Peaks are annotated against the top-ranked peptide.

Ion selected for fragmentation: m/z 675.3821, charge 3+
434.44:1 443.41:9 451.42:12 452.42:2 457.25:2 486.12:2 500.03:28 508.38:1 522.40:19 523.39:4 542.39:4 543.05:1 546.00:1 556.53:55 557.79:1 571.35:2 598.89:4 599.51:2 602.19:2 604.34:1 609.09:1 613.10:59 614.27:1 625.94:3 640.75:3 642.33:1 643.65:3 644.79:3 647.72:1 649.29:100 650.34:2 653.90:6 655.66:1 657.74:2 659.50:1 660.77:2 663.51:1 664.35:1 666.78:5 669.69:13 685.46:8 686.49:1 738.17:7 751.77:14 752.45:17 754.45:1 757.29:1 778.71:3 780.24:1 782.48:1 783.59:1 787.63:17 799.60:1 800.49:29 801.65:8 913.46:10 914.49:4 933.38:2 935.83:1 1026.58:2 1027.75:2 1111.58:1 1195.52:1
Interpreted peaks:
b8^2	613.10
b7^2	556.53
y4	800.49
b6^2	500.03
y2	522.40
b11^2	787.63
b10^2 or y10-H2O^2	751.77
prec-H2O^3	669.69
y1	451.42
y5	913.46
b5^2	443.41
y3	685.46
y4 isotope	801.65
y5 isotope	914.49
y2 isotope	523.39
y6	1026.58
y1 isotope	452.42
y6 isotope	1027.75
y3 isotope	686.49
Peptide candidates:
  [TMTpro]-AEHDQLLLN[Deamidated]YAK[TMTpro]: high
Modifications: a TMTpro tag on the N-terminus, deamidation on N9 and a TMTpro tag on K12
Theoretical neutral mass: 2023.1235 Da
Error: +0.5 ppm
Share of listed intensity explained: 59%
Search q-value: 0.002
Source protein: Lamin-B1 (LMNB1, P20700)
Observed mass: 2023.124 Da

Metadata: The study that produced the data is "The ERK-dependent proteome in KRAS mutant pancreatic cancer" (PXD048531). Species of origin: Homo sapiens. Sample conditions: material: cultured cells; health: pancreatic ductal adenocarcinoma (KRAS mutant); extract: total peptides (global proteome); multiplexed conditions: SCH772984 1 uM vs vehicle (DMSO), 1 h and 24 h; fraction: 16. Proteolytic enzyme: trypsin. For these measurements the instrument was Orbitrap Fusion Lumos and fragmentation was done by CID. Fragment m/z values are accurate only to about 0.5.